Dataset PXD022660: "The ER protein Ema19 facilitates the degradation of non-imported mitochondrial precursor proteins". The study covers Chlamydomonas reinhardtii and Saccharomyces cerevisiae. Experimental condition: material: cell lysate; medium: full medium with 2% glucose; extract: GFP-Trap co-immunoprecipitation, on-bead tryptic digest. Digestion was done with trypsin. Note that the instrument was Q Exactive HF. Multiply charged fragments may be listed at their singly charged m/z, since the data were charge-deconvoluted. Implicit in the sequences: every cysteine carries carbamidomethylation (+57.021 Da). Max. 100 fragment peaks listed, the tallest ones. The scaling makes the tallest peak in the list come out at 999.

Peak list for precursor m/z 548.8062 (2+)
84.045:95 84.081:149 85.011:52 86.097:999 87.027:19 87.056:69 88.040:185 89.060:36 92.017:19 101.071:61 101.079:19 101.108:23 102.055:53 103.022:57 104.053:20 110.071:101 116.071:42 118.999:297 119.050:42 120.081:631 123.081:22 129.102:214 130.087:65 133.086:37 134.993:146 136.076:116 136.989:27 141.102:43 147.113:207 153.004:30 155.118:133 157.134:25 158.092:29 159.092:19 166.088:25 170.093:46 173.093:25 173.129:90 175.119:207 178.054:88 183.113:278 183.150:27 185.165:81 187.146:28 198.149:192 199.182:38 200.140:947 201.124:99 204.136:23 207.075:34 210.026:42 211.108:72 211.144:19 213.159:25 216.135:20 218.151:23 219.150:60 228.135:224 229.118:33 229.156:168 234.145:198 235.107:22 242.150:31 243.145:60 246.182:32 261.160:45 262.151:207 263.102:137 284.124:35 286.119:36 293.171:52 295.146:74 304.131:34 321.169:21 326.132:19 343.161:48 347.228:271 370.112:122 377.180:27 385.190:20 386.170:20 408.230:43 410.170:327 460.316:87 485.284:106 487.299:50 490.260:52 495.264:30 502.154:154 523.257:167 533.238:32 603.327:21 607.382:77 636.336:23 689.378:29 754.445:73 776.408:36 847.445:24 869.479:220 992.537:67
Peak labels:
84.081 → K-NH3 immonium
86.097 → L/I immonium
87.056 → a1
88.040 → D immonium
101.108 → K immonium
120.081 → F immonium
129.102 → y1-H2O
130.087 → y1-NH3
147.113 → y1
173.129 → internal-IS-CO
183.113 → internal-IS-H2O
200.140 → a2
201.124 → internal-IS
211.108 → b2-NH3
216.135 → y2-H2O
228.135 → b2
229.118 → internal-LD
234.145 → y2
235.107 → internal-DF-CO
261.160 → internal-FI
263.102 → internal-DF
295.146 → internal-FF
326.132 → b3-NH3
343.161 → b3
347.228 → y3
408.230 → internal-FFI
410.170 → internal-DFF
460.316 → y4
523.257 → internal-LDFF
607.382 → y5
754.445 → y6
869.479 → y7
Proposed sequence: NLDFFIISK (very high, 99%)
Formula: C53H81N11O14
Monoisotopic mass: 1095.5964 Da
Precursor error: +1.3 ppm
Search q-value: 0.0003
Protein match: Signal recognition particle receptor subunit alpha homolog (SRP101, P32916)
Residues: 565-573
Species: Saccharomyces cerevisiae
Residues whose order the peaks leave open: N1-L2